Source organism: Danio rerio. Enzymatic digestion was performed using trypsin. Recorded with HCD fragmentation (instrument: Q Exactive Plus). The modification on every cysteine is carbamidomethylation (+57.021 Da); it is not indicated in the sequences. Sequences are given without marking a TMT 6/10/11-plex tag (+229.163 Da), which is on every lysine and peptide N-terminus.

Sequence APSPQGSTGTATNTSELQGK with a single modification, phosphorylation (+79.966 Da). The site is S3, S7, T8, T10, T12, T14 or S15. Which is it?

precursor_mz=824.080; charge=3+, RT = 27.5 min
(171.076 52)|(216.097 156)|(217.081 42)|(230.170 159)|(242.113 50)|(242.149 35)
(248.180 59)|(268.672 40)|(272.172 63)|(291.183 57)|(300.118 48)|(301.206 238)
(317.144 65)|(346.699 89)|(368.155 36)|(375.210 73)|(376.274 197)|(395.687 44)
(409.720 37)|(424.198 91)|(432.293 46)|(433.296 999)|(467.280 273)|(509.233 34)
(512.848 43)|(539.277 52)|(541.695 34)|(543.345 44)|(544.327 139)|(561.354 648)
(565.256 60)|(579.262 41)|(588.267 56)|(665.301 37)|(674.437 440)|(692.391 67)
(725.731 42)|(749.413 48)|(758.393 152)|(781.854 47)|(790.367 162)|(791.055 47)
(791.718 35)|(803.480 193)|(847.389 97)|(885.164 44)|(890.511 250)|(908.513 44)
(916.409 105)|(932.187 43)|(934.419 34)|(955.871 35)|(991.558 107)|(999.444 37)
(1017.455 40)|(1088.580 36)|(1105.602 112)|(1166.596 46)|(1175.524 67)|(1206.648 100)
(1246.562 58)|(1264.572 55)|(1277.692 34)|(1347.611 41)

Modification at S3 explains b3 at 565.256, b5 at 790.367 and b6 at 847.389; modification at S7 does not. Localization to S3 is in line with b3 at 565.256, b5 at 790.367 and b6 at 847.389; localization to T8 is not. Localization to S3 is in line with b3 at 565.256, b5 at 790.367 and b6 at 847.389; localization to T10 is not. The site turns out to be S3: APS(ph)PQGSTGTATNTSELQGK.

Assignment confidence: near certain
Peaks accounted for: 433.296 is y2 | 561.354 is y3 | 674.437 is y4 | 467.280 is b3-H3PO4 | 890.511 is y6 | 301.206 is b1 | 376.274 is y1 | 803.480 is y5 | 790.367 is b5 | 230.170 is whole tag | 216.097 is internal TN | 544.327 is y3-NH3 | 1105.602 is y8 | 991.558 is y7 | 916.409 is b7-H2O | 1206.648 is y9 | 847.389 is b6 | 692.391 is b5-H3PO4 | 1175.524 is b10-H2O | 317.144 is internal TNT | 565.256 is b3 | 1246.562 is b11-H2O | 1264.572 is b11 | 749.413 is b6-H3PO4 | 1166.596 is b11-H3PO4 | 543.345 is y3-H2O | 217.081 is internal SE | 1347.611 is b12-H2O | 1017.455 is b8-H2O | 1088.580 is y8-NH3 | 242.149 is internal LQ | 1277.692 is y10 | 934.419 is b7